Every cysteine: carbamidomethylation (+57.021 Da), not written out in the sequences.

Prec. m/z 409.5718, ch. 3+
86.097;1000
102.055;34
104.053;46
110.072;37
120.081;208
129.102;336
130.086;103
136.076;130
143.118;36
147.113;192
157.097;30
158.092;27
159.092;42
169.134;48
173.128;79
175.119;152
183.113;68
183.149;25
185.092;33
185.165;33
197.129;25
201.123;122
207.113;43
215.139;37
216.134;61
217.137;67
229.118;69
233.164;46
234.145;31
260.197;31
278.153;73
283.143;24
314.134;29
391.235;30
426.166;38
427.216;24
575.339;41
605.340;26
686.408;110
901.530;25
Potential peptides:
#1 IDPSKPESILK	0.99
Mass error: +1.4 ppm | Share of listed intensity explained: 61% | Bonds covered: 5 of 10 | Protein's organism: Homo sapiens | Neutral mass: 1225.694 Da
Marked peaks: 147.11 is y1; 260.20 is y2; 686.41 is y6; 901.53 is y8; 229.12 is b2; 129.10 is y1-H2O; 130.09 is y1-NH3; 201.12 is a2; 157.10 is internal-PS-CO; 185.09 is internal-PS; 216.13 is internal-SK; 314.13 is internal-PES; 427.22 is internal-PESI; 86.10 is imm. L/I; 102.06 is imm. E

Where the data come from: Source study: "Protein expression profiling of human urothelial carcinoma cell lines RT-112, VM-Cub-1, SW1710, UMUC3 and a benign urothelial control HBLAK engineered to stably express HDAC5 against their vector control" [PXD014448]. Sample: Homo sapiens. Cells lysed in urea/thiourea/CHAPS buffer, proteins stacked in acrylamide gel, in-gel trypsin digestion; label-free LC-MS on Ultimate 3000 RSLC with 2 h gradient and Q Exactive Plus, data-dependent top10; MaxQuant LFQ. Recorded for this sample: strain: RT-112; material: cultured cells; genotype: empty vector control; health: urothelial carcinoma; medium: DMEM GlutaMAX with 10% fetal calf serum. The enzyme used for digestion was trypsin. How were the ions fragmented? By HCD.